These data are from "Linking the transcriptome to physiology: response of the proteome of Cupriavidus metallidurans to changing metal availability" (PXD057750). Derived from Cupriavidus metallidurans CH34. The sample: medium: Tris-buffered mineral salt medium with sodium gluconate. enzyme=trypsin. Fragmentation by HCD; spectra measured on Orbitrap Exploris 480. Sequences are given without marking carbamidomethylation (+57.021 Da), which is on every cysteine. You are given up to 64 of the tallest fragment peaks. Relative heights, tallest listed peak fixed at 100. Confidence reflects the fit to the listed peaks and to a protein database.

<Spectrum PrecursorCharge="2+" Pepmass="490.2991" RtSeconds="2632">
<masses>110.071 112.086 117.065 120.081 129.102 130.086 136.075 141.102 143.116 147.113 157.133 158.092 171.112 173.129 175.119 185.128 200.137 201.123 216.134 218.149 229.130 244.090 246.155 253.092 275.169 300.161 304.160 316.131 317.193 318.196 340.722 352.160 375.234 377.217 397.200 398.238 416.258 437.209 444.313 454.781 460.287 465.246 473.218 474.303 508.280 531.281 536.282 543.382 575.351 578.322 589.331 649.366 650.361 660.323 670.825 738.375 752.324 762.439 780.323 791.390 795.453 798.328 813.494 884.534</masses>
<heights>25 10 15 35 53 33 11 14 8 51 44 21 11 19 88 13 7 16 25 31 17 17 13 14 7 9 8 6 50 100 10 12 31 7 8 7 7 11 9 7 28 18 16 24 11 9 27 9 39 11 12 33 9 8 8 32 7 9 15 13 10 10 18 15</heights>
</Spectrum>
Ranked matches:
* ALDHVLIAK (99%)
Modifications: none
Formula: C45H78N12O12
Cleavages seen: 8 of 8
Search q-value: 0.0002
Protein match: Glutamate synthase [NADPH] large chain (gltB, Q1LI91)
Ion assignments:
110.071  Imm-H
129.102  y1-H2O
130.086  y1-NH3
147.113  y1
157.133  a2
185.128  b2
200.137  y2-H2O
201.123  y2-NH3
218.149  y2
340.722  y6^2+
352.160  internal DHV
398.238  y7^2+
437.209  b4
444.313  y4
454.781  y8^2+
465.246  internal LDHV
536.282  b5
543.382  y5
649.366  b6
762.439  b7